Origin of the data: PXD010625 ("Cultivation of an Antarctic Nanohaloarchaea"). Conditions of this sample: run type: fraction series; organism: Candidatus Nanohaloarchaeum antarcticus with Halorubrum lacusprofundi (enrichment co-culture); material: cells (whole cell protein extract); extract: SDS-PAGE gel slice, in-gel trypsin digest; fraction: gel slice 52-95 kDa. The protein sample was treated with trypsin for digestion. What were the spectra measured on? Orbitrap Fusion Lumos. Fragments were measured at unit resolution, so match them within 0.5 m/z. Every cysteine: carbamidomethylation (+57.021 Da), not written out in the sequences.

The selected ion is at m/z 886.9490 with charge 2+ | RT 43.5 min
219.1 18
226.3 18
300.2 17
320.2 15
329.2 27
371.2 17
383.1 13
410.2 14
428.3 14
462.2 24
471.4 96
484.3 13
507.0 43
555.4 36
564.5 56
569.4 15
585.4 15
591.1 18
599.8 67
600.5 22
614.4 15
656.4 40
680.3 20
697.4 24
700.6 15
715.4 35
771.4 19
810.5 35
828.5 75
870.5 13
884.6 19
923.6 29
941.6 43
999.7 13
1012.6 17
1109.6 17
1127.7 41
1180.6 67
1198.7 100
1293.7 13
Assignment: QAEVGTEIIADAIAATAE
ID confidence: 0.99
PTMs: none; Molecular formula: C75H125N19O30; Calculated monoisotopic mass: 1771.8840 Da; Error: -0.3 ppm; Backbone bonds with an ion: 11 of 17; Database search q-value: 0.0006; Neutral mass: 1771.883 Da
What each peak is: 219.1 y2, 320.2 y3, 462.2 y5, 329.2 b3, 428.3 b4, 715.4 b7, 828.5 b8, 941.6 b9, 1012.6 b10, 1127.7 b11, 1198.7 b12, 410.2 b4-H2O, 569.4 b6-NH3, 697.4 b7-H2O, 810.5 b8-H2O, 923.6 b9-H2O, 1109.6 b11-H2O, 1180.6 b12-H2O, 1293.7 b13-H2O